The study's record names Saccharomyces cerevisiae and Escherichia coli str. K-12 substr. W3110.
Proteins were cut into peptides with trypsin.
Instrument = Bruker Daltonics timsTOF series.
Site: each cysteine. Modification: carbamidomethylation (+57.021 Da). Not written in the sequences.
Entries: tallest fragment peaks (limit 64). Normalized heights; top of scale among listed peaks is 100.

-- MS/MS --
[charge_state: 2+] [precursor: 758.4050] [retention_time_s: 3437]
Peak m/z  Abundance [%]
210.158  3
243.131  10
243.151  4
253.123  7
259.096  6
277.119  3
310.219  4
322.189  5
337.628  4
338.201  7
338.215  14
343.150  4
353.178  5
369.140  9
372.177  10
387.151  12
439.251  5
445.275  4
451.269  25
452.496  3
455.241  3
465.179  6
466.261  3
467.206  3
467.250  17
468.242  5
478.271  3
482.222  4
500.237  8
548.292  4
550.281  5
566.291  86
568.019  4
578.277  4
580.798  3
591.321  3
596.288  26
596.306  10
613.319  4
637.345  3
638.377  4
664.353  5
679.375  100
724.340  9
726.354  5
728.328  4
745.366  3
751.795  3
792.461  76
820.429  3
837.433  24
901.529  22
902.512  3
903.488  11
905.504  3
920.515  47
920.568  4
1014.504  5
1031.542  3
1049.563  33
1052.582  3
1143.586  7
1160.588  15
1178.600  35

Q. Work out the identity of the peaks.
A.
y3	451.269
y4	566.291
y5	679.375
y6	792.461
y7	920.515
y8	1049.563
y9	1178.600
b3	338.201
b4	467.250
b5	596.288
b6	724.340
b7	837.433
y4-H2O	548.292
y7-H2O	902.512
y7-NH3	903.488
y8-H2O	1031.542
y9-H2O	1160.588
y9-H2O++	580.798
y10-H2O++	637.345
b5-H2O	578.277
a3	310.219
a4	439.251
internal IE	243.131
internal EEQ-H2O	369.140
internal IEE	372.177
internal EEQ	387.151
internal IEEQ	500.237

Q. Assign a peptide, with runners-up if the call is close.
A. (pyro)-QLIEEQLIDYIR
Match probability: 99%
Could also be: none in contention

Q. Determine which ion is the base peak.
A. m/z 679.375: y5, the last 5 residues (IDYIR), charge 1+.

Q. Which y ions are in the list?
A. y3, y4, y5, y6, y7, y8 and y9.